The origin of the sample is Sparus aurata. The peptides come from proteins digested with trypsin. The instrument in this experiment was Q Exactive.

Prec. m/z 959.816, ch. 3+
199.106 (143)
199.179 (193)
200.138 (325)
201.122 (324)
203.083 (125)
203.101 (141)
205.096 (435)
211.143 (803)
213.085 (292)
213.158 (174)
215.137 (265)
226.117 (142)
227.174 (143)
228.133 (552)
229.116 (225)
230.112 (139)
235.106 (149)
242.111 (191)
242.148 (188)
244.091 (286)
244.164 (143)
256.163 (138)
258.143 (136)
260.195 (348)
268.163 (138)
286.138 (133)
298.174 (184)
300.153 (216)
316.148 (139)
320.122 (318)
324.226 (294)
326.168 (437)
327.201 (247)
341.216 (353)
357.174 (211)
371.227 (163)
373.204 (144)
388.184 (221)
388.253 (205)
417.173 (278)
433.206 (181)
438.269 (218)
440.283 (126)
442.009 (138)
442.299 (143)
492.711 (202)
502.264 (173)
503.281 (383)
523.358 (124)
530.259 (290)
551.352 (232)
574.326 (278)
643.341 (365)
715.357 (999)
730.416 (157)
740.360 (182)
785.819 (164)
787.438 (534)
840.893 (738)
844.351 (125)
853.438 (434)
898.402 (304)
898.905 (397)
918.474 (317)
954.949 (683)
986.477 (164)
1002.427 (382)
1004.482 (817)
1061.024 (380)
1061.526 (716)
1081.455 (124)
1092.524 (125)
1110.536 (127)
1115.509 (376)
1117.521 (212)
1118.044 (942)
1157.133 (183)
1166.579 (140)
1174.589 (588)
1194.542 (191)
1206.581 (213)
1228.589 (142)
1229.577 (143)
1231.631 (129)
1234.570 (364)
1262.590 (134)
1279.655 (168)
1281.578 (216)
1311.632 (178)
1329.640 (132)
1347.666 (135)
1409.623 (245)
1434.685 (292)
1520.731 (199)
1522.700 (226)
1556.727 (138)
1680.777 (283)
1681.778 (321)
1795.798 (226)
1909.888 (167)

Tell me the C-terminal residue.
K = lysine.

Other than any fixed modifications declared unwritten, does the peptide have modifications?
No modification to report.

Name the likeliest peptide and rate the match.
GFDPLLNLVLDGTIEYMRDPDDQLK (prob. 99%)

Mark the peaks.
[(715.357, "y6"), (1118.044, "y19(2+)"), (1004.482, "y17(2+)"), (840.893, "y14(2+)"), (1061.526, "y18(2+) isotope"), (954.949, "y16(2+)"), (1174.589, "y20(2+)"), (326.168, "DPL internal"), (205.096, "b2"), (853.438, "b8-17"), (898.905, "y15(2+) isotope"), (503.281, "y4"), (1061.024, "y18(2+)"), (643.341, "b6"), (341.216, "LLN internal"), (260.195, "y2"), (1681.778, "y14 isotope"), (320.122, "b3"), (898.402, "y15(2+)"), (324.226, "PLL internal"), (530.259, "b5"), (1680.777, "y14"), (417.173, "b4"), (327.201, "NLV internal"), (1409.623, "y11"), (551.352, "PLLNL internal"), (1795.798, "y15"), (1522.700, "y12"), (438.269, "PLLN internal"), (1117.521, "y9"), (357.174, "DQL internal"), (388.253, "y3"), (740.360, "b7-17"), (502.264, "a5"), (1279.655, "y22(2+)"), (986.477, "y8"), (371.227, "y3-17"), (286.138, "LDG internal"), (440.283, "LNLV internal")]

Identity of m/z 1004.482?
At m/z 1004.482 the ion is y17(2+), which denotes the last 17 residues (VLDGTIEYMRDPDDQLK), charge 2+.